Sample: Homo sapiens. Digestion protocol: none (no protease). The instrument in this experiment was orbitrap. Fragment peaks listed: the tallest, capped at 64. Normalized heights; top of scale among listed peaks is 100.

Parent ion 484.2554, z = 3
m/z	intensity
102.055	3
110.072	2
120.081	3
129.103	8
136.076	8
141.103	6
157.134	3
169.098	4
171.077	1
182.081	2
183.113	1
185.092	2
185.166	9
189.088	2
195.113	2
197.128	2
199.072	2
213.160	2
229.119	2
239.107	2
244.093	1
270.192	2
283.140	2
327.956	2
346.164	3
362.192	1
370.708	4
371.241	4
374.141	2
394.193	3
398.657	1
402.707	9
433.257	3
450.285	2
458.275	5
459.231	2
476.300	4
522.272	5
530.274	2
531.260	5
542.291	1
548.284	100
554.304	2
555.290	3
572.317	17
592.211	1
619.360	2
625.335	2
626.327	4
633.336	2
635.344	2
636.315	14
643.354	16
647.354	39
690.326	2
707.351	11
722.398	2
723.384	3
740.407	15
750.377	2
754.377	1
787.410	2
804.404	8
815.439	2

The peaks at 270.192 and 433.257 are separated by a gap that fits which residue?
The difference is 163.065, which corresponds to tyrosine (Y), residue mass 163.063.

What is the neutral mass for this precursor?
1449.744 Da [(m/z − 1.00728) × 3].

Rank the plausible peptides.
{"RLYDVPANSM[Oxidation]RL": 0.99}

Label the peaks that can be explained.
136.08 imm(Y) | 141.10 int. PA-CO | 169.10 int. PA | 197.13 int. VP | 270.19 b2 | 283.14 int. PAN | 370.71 y7-CH4SO++ | 371.24 y3-CH4SO | 394.19 y7-NH3++ | 402.71 y7++ | 433.26 b3 | 458.28 y4-CH4SO | 522.27 y4 | 530.27 b4-H2O | 531.26 b4-NH3 | 548.28 b4 | 572.32 y5-CH4SO | 619.36 a5 | 636.32 y5 | 643.35 y6-CH4SO | 647.35 b5 | 690.33 y6-NH3 | 707.35 y6 | 740.41 y7-CH4SO | 804.40 y7 | 815.44 b7

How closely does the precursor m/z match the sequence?
Theoretical m/z = 484.2539, thus error = +3.1 ppm.

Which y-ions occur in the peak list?
y4, y5, y6 and y7.